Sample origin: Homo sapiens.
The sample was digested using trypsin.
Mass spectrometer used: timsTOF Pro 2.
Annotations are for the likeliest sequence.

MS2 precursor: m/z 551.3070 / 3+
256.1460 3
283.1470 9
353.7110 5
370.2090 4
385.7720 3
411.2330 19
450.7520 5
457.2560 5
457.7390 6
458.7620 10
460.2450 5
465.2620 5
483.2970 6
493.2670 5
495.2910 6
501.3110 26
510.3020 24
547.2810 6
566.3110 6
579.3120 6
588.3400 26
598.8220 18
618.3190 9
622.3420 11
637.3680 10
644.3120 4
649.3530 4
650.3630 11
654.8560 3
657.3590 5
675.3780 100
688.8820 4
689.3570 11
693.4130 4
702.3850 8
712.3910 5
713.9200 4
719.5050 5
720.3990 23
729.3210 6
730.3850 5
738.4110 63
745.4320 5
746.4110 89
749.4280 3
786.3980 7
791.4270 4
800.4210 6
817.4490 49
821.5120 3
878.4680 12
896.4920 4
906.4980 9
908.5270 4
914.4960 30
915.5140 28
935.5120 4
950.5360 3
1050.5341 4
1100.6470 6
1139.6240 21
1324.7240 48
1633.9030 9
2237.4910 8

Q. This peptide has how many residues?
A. The peptide has 17 residues.

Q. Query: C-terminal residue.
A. Lysine, symbol K.

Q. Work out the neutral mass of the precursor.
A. Multiplying (m/z − 1.00728) by 3 gives a neutral mass of 1650.899 Da.

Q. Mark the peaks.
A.
y4	501.3110
y5	588.3400
y6	675.3780
y7	746.4110
y8	817.4490
y9	914.4960
y10 2+	493.2670
y12	1139.6240
y13 2+	598.8220
y14	1324.7240
y15 2+	712.3910
b8	738.4110
b10	906.4980
y4-H2O	483.2970
y6-H2O	657.3590
y8-NH3	800.4210
y9-H2O	896.4920
b5-H2O	495.2910
b7-H2O	649.3530
b8-H2O	720.3990

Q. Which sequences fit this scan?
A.
1. EVVKGPGAPAASSPTRK (prob. 99%)

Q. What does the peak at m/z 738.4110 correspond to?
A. m/z: 738.4110 | Ion: b8 | Description: the first 8 residues (EVVKGPGA), charge 1+

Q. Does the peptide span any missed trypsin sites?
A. Cleavage was missed after K4 and R16, for a total of 2.